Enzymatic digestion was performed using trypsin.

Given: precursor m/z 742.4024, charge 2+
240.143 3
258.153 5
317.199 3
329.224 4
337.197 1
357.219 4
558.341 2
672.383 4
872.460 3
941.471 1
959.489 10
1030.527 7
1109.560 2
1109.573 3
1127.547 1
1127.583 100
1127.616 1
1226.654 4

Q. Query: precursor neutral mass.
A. 1482.790 Da, from (m/z − 1.00728) × 2.

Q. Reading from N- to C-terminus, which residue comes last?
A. R = arginine.

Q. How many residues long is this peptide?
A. 15 amino acid residues.

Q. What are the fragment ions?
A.
  317.199 y3 +AAR
  558.341 y5 +LQ
  672.383 y6 +N
  872.460 y8 +EA
  959.489 y9 +S
  1030.527 y10 +A
  1127.583 y11 +P
  1226.654 y12 +V
  357.219 b4
  941.471 y9-H2O
  1109.573 y11-H2O

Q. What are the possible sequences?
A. GSLVPASEANLQAAR (high, 99%)